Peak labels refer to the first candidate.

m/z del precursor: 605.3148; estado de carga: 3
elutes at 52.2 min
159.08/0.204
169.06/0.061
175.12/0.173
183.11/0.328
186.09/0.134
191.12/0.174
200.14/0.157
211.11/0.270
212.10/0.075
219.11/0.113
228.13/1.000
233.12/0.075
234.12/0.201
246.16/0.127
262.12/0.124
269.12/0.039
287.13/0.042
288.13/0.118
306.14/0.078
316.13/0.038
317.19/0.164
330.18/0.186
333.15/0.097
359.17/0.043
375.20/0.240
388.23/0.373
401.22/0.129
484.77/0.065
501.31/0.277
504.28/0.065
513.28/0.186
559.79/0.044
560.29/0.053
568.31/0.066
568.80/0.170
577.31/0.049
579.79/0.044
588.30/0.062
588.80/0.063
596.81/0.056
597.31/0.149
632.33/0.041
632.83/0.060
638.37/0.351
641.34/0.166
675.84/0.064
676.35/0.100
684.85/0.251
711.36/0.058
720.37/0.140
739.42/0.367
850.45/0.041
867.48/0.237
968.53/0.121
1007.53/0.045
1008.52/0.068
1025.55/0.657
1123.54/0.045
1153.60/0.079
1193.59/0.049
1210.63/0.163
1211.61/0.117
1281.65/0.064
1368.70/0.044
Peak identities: 159.08 (internal-AS); 175.12 (y1+); 186.09 (internal-GQ); 191.12 (internal-FA-CO); 200.14 (a2+); 211.11 (b2-NH3+); 219.11 (internal-FA); 228.13 (b2+); 234.12 (internal-NF-CO); 246.16 (y2+); 262.12 (internal-NF); 269.12 (internal-QGT-H2O); 287.13 (internal-QGT); 288.13 (internal-FAS-H2O); 306.14 (internal-FAS); 317.19 (y3+); 333.15 (internal-NFA); 375.20 (b3+); 388.23 (y4+); 484.77 (y9++); 501.31 (y5+); 504.28 (y10-H2O++); 513.28 (y10++); 568.31 (y11-H2O++); 568.80 (y11-NH3++); 577.31 (y11++); 596.81 (y12-H2O++); 597.31 (y12-NH3++); 632.33 (y13-H2O++); 632.83 (y13-NH3++); 638.37 (y6+); 641.34 (y13++); 675.84 (y14-H2O++); 676.35 (y14-NH3++); 684.85 (y14++); 711.36 (y15-H2O++); 720.37 (y15++); 739.42 (y7+); 850.45 (y8-NH3+); 867.48 (y8+); 968.53 (y9+); 1007.53 (y10-H2O+); 1008.52 (y10-NH3+); 1025.55 (y10+); 1153.60 (y11+); 1193.59 (y12-NH3+); 1210.63 (y12+); 1281.65 (y13+); 1368.70 (y14+)
Candidates, best first:
1. LNFASAGQGTQTHLAAAR [confident]
Formula: C77H124N26O25; Theoretical neutral mass: 1812.9231 Da; Precursor error: -0.3 ppm; Bonds covered: 16 of 17; Source protein: Extra-cytoplasmic solute receptor (bug, Q1LDG7); Residues: 157-174; Organism: Cupriavidus metallidurans; Measured neutral mass: 1812.923 Da; Residues whose order the peaks leave open: L1-N2

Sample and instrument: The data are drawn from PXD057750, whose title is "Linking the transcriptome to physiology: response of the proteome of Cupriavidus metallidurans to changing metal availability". Organism of origin: Cupriavidus metallidurans CH34. Sample conditions: medium: Tris-buffered mineral salt medium with sodium gluconate. Proteolysis: trypsin. Fragment spectra were generated by HCD and measured on Orbitrap Exploris 480.